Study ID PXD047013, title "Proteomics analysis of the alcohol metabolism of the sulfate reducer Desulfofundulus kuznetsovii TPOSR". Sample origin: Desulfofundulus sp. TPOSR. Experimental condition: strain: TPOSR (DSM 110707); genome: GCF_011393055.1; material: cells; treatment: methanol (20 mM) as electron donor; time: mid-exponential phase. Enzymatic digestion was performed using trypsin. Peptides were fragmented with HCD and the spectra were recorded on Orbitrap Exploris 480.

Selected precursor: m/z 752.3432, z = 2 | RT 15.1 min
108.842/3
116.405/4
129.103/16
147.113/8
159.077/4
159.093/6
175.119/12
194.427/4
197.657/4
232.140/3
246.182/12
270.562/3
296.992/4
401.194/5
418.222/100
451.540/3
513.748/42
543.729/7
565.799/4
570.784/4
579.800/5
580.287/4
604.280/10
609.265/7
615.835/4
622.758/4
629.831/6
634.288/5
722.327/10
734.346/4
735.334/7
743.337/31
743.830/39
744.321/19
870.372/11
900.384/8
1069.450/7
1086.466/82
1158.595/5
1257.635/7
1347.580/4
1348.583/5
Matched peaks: 159.077 b2 | 159.093 imm(W) | 175.119 y1 | 232.140 y2 | 401.194 y3-17 | 418.222 y3 | 513.748 y8^2 | 543.729 b10^2 | 604.280 y5 | 634.288 b6 | 743.337 precursor-18^2 | 743.830 precursor-17^2 | 870.372 y7 | 900.384 b8 | 1069.450 b10-17 | 1086.466 b10
ID: SAGFDRHEADWGR - 99%
Modifications: none; Elemental formula: C64H90N22O21; Share of listed intensity explained: 70%; Backbone bonds with an ion: 7 of 12; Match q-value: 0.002; Source protein: Acetoin utilization deacetylase AcuC (SAMN02745219_02675, A0A1M6JR17); Residues: 185-197; Measured neutral mass: 1502.672 Da; Residues the ladder does not order: S1-A2, G3-D5, H7-E8, A9-D10